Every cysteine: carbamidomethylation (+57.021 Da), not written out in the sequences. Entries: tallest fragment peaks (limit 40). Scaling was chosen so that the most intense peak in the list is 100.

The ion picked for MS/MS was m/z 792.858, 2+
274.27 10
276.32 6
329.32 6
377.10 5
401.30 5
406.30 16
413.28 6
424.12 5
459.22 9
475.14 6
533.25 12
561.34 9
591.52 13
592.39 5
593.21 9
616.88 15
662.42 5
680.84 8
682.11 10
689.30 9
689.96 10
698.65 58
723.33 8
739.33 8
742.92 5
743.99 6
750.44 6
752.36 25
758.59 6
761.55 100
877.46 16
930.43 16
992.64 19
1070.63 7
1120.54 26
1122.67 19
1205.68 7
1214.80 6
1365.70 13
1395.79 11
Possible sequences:
#1 [Acetyl]-M[Oxidation]FQGADSQAGKSGSR - 99%
Formula: C63H101N21O25S; Theoretical neutral mass: 1583.6998 Da; Backbone bonds with an ion: 7 of 14; Neutral mass: 1583.701 Da
Interpreted peaks: y(14)^2+ at 698.65 | y(12) at 1120.54 | y(10) at 992.64 | y(9) at 877.46 | y(4) at 406.30 | y(6) at 591.52 | y(14) at 1395.79 | b(5) at 593.21 | y(6) M+1 at 592.39 | y(7) at 662.42

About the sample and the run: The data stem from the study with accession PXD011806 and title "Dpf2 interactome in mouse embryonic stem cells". Sample origin: Mus musculus. Digestion was done with trypsin. Instrument used: LTQ Orbitrap Velos. Fragmentation used: CID. Fragments were measured at unit resolution, so match them within 0.5 m/z.